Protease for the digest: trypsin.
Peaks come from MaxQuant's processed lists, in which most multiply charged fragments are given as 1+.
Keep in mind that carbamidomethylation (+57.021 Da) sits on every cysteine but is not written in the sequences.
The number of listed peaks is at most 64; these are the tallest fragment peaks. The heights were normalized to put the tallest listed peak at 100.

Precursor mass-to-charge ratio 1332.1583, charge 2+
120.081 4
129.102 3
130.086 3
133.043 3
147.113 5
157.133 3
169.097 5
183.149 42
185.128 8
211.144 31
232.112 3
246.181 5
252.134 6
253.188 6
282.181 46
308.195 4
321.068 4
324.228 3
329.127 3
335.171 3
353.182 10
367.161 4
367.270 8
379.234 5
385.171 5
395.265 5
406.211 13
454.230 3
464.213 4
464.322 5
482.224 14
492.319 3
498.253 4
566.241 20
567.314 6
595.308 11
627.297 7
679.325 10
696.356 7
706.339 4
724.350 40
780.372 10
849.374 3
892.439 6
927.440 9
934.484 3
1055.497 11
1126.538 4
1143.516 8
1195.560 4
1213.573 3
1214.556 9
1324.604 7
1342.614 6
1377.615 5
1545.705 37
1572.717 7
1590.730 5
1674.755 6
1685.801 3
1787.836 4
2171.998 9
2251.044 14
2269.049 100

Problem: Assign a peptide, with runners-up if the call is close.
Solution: LAPLPPGTELEPAYASEFTLCCVK (99%)

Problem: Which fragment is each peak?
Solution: imm F (120.081), y1-H2O (129.102), y1-NH3 (130.086), imm C(cam) (133.043), y1 (147.113), a2 (157.133), int. AP (169.097), int. PL-CO (183.149), b2 (185.128), int. PL (211.144), y2 (246.181), int. PPG (252.134), b3 (282.181), int. PLP (308.195), int. CC (321.068), int. PPGT (353.182), a4 (367.270), int. APLP (379.234), int. PGTE (385.171), b4 (395.265), y3 (406.211), a5 (464.322), int. PPGTE (482.224), b5 (492.319), int. PGTEL (498.253), y4 (566.241), int. PPGTEL (595.308), int. PGTELE (627.297), y5 (679.325), y6 (780.372), y7 (927.440), y9 (1143.516), y10 (1214.556), y11 (1377.615), y13 (1545.705), y14 (1674.755), y15 (1787.836), y19 (2171.998), y20-H2O (2251.044), y20 (2269.049)

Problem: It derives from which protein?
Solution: Staphylococcal nuclease domain-containing protein 1 (LOC118268879, A0A9R0D4D9, Spodoptera frugiperda), residues 764 to 787.

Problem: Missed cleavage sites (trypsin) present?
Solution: Zero missed sites.

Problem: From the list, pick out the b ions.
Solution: b2, b3, b4 and b5.